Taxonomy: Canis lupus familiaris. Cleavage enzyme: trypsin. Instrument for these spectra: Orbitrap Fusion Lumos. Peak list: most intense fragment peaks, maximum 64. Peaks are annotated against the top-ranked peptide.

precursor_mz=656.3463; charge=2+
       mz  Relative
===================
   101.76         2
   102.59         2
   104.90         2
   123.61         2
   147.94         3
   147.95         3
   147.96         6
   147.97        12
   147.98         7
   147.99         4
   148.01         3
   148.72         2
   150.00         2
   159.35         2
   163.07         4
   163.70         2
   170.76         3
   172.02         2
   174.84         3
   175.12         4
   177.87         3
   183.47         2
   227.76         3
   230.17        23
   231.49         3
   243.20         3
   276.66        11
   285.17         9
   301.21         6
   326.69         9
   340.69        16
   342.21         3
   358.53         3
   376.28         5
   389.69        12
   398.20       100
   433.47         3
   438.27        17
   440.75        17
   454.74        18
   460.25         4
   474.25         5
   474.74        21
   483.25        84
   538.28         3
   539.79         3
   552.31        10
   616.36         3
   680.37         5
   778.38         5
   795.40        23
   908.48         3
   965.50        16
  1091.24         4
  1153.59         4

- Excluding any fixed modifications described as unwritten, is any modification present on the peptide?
  Yes, a TMT 6/10/11-plex tag on the N-terminus.

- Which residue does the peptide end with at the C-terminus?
  Serine [S].

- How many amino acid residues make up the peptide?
  Number of residues: 11.

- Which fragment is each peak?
  y2 +GS = 163.07; b1 +[+229.1629]-A = 301.21; b2 +H = 438.27; b3 +N = 552.31; b4 +Q = 680.37; b5 +D = 795.40; b5++ = 398.20; b6 +L = 908.48; b6++ = 454.74; b7 +G = 965.50; b7++ = 483.25; b8++ +L = 539.79; b5-NH3 = 778.38; b5-NH3++ = 389.69; b7-H2O++ = 474.25; b7-NH3++ = 474.74; tag ion = 230.17

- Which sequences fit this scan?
  [+229.1629]-AHNQDLGLAGS (confidence 0.99)

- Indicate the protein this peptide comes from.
  Collagen type IV alpha 2 chain (COL4A2, A0A8I3PJI8), residues 1882 to 1892; number of other genes with the same peptide: 5.